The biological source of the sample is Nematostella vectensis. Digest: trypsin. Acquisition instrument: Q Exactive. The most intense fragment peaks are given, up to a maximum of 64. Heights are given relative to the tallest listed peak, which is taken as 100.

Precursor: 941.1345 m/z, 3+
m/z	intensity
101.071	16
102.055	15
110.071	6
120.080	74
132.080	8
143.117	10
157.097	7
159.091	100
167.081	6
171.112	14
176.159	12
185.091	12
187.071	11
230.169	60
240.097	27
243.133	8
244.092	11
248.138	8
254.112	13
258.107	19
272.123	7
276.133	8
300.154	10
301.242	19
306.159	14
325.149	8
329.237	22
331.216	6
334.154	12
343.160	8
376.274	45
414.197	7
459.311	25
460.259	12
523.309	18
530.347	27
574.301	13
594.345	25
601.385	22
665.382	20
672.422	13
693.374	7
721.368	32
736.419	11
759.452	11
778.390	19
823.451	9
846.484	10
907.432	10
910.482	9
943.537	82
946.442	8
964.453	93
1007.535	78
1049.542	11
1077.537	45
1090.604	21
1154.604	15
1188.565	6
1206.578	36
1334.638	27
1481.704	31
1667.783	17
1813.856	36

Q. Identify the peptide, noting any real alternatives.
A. [+229.1629]-TEGGFGEGLEQFWFPSSAAAM[+15.9949]K[+229.1629] (firm)

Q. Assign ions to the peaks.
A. Imm-W = 159.09, b8 = 964.45, y8-64 = 943.54, y8 = 1007.54, Imm-F = 120.08, whole tag = 230.17, y1 = 376.27, b9 = 1077.54, b10 = 1206.58, b5 = 721.37, b12 = 1481.70, y3-64 = 530.35, int(EQ-18) = 240.10, b11 = 1334.64, y2-64 = 459.31, y3 = 594.35, y4-64 = 601.39, y9-64 = 1090.60, y4 = 665.38, int(EQ) = 258.11, b6 = 778.39, y2 = 523.31, b13 = 1667.78, Imm-Q = 101.07, y9 = 1154.60, Imm-E = 102.06, int(GL) = 171.11, int(FW-28) = 306.16, b4 = 574.30, int(PSS-18) = 254.11, y5-64 = 672.42, b2 = 460.26, int(PS) = 185.09, int(FW) = 334.15, int(EGG) = 244.09, a9 = 1049.54, int(EG) = 187.07, y6-64 = 759.45, y5 = 736.42, int(GL-28) = 143.12, b7 = 907.43, y7-64 = 846.48, int(EGL) = 300.15, y6 = 823.45, y7 = 910.48, int(LE) = 243.13, b8-18 = 946.44, int(QF) = 276.13, int(PSSA) = 343.16, int(QF-28) = 248.14, int(PS-28) = 157.10, int(PSSAA) = 414.20, int(PSS) = 272.12, a5 = 693.37, b10-18 = 1188.57, b1 = 331.22, int(PS-18) = 167.08